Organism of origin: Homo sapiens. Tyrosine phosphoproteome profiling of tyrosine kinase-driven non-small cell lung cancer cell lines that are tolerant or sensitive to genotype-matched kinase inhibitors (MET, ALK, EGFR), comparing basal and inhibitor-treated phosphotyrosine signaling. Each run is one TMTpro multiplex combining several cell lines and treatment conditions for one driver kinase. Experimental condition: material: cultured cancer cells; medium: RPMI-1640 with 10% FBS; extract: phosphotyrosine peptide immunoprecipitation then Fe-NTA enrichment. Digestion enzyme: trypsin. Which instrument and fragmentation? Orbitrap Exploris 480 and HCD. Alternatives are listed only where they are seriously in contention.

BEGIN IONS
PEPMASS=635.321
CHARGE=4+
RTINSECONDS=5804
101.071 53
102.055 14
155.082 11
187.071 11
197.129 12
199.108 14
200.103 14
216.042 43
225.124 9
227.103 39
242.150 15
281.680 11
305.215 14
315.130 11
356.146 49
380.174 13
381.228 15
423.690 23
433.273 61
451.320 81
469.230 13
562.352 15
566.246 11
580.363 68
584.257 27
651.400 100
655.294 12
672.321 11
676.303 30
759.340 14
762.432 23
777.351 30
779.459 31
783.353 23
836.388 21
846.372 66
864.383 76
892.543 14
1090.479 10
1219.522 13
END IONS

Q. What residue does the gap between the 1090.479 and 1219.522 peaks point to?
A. A difference of 129.043 is observed; it matches glutamate (E), residue mass 129.043.

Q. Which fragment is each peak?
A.
mz,ion
451.320,y1
580.363,y2
651.400,y3
779.459,y4
892.543,y5
433.273,b1
676.303,b2
777.351,b3
864.383,b4
1090.479,b6
1219.522,b7
562.352,y2-H2O
281.680,y2-H2O²⁺
762.432,y4-NH3
381.228,y4-H2O²⁺
759.340,b3-H2O
846.372,b4-H2O
836.388,a4
187.071,DA internal
199.108,PE-CO internal
200.103,AQ internal
227.103,PE internal
242.150,QL internal
315.130,DAQ internal
356.146,PEE internal
469.230,PEEI internal
584.257,PEEID internal
655.294,PEEIDA internal
101.071,imm. Q
102.055,imm. E
216.042,imm. Y(ph)
305.215,cleaved tag

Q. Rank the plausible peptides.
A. (tmtpro)-QY(ph)TSPEEIDAQLQAEK(tmtpro) (0.99)

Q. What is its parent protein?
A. 28 kDa heat- and acid-stable phosphoprotein (PDAP1, Q13442), residues 16 to 31.

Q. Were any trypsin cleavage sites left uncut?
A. Count: 0.

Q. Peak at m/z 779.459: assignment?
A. The annotation at m/z 779.459 is y4, which stands for the last 4 residues (QAEK), charge 1+.

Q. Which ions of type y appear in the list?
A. y1, y2, y3, y4 and y5.